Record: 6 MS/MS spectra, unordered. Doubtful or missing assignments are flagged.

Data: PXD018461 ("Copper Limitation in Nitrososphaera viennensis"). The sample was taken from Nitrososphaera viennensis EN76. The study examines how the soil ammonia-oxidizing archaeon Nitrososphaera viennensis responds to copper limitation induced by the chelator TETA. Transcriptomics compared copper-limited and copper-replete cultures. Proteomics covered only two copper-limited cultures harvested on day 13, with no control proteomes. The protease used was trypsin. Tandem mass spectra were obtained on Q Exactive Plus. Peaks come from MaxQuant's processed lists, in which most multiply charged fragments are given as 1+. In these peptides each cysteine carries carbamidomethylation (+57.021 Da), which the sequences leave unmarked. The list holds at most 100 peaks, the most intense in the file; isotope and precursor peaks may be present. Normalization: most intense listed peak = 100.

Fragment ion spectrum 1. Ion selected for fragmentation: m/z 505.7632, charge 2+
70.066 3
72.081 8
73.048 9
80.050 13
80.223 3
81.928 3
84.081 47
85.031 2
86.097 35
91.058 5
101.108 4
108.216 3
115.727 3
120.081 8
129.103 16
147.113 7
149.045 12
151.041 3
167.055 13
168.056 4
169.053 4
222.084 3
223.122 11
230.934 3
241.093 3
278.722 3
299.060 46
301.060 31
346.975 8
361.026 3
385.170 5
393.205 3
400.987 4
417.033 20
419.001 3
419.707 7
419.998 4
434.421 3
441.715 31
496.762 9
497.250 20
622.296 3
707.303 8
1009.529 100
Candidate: not identified

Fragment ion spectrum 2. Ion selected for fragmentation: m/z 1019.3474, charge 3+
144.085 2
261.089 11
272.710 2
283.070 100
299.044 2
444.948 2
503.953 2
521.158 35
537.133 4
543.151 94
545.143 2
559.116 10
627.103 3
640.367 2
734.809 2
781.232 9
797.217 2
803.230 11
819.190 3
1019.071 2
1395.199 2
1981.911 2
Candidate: not identified

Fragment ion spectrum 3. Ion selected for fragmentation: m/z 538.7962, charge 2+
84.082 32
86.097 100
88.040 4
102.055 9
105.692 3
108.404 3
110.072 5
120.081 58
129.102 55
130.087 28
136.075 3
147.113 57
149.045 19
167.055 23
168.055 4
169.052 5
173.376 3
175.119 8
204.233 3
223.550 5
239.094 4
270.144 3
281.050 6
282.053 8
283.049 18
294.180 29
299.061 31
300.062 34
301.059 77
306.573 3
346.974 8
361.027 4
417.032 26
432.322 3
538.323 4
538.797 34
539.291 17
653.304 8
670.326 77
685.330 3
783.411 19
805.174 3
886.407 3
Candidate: not identified

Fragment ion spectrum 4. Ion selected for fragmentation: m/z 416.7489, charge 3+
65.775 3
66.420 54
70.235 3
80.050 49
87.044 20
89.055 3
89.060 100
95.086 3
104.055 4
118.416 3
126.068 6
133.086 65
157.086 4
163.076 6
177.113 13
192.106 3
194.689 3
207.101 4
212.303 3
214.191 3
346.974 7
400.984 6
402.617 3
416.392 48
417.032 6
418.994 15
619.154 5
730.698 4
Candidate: unidentified

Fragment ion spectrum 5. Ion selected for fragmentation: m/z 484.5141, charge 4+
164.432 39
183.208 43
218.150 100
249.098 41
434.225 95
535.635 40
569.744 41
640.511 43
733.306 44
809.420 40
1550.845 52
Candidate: KLQYGFHDGKTLITDAK, probability 60%; or something unlisted, probability 40%
Fragment ions:
- y2+, 218.150
- y4+, 434.225

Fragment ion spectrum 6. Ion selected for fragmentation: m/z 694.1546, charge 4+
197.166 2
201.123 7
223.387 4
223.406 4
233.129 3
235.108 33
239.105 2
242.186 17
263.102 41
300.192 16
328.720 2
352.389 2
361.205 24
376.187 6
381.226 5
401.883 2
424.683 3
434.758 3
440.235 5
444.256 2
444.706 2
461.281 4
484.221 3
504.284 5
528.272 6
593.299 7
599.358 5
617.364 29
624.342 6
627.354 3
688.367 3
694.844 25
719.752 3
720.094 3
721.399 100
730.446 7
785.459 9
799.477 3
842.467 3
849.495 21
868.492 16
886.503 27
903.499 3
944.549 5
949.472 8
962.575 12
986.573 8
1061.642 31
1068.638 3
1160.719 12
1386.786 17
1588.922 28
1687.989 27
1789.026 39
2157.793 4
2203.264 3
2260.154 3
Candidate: not identified